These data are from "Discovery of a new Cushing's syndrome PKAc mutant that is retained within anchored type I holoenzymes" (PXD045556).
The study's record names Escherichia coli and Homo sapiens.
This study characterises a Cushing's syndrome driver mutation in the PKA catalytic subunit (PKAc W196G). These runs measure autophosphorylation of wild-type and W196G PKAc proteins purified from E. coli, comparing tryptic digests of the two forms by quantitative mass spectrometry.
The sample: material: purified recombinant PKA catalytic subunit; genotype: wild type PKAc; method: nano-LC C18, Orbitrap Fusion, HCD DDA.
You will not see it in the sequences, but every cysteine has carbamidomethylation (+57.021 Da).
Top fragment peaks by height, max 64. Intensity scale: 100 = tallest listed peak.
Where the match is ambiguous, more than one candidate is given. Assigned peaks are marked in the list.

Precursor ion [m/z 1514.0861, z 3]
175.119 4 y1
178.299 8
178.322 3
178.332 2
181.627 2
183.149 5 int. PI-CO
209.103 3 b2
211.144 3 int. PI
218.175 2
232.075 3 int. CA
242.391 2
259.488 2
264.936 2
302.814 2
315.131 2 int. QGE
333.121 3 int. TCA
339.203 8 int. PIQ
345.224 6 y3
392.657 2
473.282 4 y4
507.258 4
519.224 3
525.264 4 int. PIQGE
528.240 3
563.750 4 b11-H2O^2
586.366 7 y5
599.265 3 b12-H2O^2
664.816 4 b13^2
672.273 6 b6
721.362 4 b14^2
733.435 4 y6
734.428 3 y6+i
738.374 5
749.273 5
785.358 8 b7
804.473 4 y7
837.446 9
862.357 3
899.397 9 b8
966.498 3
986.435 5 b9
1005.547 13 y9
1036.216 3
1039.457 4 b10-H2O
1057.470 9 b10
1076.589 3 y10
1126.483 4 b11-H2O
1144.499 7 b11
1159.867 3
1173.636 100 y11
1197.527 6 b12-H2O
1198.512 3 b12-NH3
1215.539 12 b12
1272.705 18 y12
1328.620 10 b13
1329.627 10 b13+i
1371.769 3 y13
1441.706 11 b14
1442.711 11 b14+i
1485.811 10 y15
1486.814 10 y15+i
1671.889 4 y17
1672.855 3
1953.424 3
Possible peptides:
  HAAYNDINSASALIDDSTCAVIVEPIQGEGGVVPASNAFLQGLR 0.99
Modifications: only the fixed ones
Chemical formula: C196H311N55O67S
Calculated monoisotopic mass: 4539.2340 Da
Share of listed intensity explained: 83%
Backbone bonds with an ion: 23 of 43
Order not fixed by the main ion series: H1-A2, A3-D6, D15-Q27, G28-E29, S36-N37, G42-L43